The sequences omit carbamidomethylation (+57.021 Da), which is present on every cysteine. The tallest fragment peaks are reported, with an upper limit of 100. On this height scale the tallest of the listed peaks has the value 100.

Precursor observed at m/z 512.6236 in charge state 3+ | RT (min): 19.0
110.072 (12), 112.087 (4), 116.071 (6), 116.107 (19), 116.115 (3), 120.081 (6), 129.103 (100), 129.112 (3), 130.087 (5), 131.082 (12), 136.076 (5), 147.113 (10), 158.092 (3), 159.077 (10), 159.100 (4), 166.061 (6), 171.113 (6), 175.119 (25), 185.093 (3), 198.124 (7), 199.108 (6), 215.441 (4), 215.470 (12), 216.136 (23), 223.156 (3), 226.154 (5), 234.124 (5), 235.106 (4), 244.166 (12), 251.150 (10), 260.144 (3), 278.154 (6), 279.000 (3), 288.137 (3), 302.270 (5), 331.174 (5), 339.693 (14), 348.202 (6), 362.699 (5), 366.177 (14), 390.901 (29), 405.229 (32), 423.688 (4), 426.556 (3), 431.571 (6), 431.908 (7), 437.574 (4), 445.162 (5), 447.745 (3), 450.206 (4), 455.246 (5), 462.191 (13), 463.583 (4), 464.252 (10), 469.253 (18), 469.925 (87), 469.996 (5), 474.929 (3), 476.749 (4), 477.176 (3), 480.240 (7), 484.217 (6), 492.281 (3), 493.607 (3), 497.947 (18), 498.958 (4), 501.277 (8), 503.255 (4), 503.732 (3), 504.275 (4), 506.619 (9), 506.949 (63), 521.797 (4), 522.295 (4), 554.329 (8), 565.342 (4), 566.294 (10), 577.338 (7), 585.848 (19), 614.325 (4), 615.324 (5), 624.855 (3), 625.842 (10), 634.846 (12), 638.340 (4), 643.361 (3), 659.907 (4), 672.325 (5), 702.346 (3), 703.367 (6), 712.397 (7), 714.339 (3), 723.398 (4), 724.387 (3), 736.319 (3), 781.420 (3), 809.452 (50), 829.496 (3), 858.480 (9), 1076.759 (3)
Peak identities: 147.11 = y(1), 244.17 = y(2), 858.48 = y(7), 585.85 = y(9)(2+), 390.90 = y(9)(3+), 643.36 = y(10)(2+), 474.93 = y(11)(3+), 251.15 = b(2), 366.18 = b(3), 339.69 = b(5)(2+), 129.10 = y(1)-H2O, 130.09 = y(1)-NH3, 226.15 = y(2)-H2O, 577.34 = y(9)-NH3(2+), 634.85 = y(10)-NH3(2+), 638.34 = b(10)-NH3(2+), 223.16 = a(2), 506.62 = prec-H2O(3+), 506.95 = prec-NH3(3+), 615.32 = PYTPR internal, 110.07 = imm(H), 112.09 = imm(R-NH3), 129.11 = imm(R), 136.08 = imm(Y)
Top candidate: LHDRRPYTPRPK [medium, 70%]
Precursor neutral mass: 1534.849 Da

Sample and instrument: The sample derives from Ectocarpus siliculosus. Sample details: strain: Ec32; material: histones from isolated nuclei; extract: acid-extracted histones, SDS-PAGE gel band, protease digest. Digested with trypsin. The instrument in this experiment was Q Exactive HF-X; ions were fragmented by HCD.